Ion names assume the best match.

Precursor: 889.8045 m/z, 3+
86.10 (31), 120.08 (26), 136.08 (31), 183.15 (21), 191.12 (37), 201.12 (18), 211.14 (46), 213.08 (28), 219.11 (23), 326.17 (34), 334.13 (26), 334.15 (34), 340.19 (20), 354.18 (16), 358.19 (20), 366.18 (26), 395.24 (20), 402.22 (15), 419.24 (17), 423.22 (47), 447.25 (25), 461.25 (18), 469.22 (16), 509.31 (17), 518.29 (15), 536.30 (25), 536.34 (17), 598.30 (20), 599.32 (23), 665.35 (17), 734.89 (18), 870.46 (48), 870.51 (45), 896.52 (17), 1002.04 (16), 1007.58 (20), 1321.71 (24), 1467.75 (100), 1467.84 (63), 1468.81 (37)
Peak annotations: 86.10 imm(L/I), 120.08 imm(F), 136.08 imm(Y), 191.12 a2, 219.11 b2, 326.17 internal-DLP, 340.19 internal-PEL, 366.18 b3, 423.22 internal-LPDP, 598.30 internal-PYSLH, 870.51 y8, 1002.04 y18 2+
Putative peptide: AFFADLPDPLIPYSLHPELLEAAK [possible, 60%] / none of these [possible, 40%]
Precursor neutral mass: 2666.392 Da

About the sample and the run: Sample: Homo sapiens. Enzyme used for proteolysis: trypsin. The mass spectrometer used for acquisition was TripleTOF 5600.